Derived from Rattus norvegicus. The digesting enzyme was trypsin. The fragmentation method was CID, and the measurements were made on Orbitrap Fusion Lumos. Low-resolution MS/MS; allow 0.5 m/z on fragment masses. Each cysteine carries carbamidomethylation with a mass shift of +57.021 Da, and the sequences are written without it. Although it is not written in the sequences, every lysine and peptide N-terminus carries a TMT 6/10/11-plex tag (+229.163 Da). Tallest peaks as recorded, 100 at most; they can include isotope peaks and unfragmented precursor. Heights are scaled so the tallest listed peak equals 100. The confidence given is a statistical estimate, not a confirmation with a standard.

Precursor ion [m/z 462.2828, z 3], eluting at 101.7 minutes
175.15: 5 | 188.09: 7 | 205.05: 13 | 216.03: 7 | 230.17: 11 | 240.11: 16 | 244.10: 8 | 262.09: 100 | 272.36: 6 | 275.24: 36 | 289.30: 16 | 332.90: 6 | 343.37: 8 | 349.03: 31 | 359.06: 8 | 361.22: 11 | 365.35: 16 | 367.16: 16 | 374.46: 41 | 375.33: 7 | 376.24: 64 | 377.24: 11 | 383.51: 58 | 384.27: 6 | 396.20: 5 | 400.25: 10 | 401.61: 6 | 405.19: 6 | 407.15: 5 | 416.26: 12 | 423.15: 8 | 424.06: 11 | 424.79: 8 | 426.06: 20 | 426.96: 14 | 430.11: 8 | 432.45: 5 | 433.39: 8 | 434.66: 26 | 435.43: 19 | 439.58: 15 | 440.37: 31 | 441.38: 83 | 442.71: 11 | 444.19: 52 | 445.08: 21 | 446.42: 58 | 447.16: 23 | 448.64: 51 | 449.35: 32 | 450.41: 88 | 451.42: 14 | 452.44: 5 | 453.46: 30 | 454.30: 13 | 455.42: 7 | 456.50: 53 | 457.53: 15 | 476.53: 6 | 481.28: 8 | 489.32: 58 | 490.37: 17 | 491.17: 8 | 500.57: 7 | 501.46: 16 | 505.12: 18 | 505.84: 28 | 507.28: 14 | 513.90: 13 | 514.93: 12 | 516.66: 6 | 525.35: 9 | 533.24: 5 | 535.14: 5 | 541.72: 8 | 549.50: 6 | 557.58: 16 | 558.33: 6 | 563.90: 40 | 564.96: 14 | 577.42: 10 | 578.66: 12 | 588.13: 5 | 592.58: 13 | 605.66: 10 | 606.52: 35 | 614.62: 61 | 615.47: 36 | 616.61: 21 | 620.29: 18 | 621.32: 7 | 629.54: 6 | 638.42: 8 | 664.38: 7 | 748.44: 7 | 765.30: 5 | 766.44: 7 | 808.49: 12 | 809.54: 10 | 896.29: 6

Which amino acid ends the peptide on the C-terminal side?
K = lysine.

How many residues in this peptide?
Length: 8 residues.

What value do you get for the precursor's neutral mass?
1383.827 Da, where the mass equals 3 times (m/z − 1.00728).

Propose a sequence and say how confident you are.
HPISTMIK (98%)

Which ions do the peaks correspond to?
376.24 y1, 489.32 y2, 620.29 y3, 361.22 y4++, 808.49 y5, 367.16 b1, 577.42 b3, 289.30 b3++, 664.38 b4, 332.90 b4++, 765.30 b5, 383.51 b5++, 448.64 b6++, 374.46 b5-H2O++, 456.50 prec-H2O+++, 377.24 y1 isotope, 490.37 y2 isotope, 621.32 y3 isotope

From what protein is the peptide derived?
L-lactate dehydrogenase A chain (Ldha, P04642), residues 271 to 278 (not unique: other genes encoding it, 3).

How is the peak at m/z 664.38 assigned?
m/z 664.38 is due to b4, that is, the first 4 residues (HPIS), charge 1+.

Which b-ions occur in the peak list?
b1, b3, b4, b5 and b6.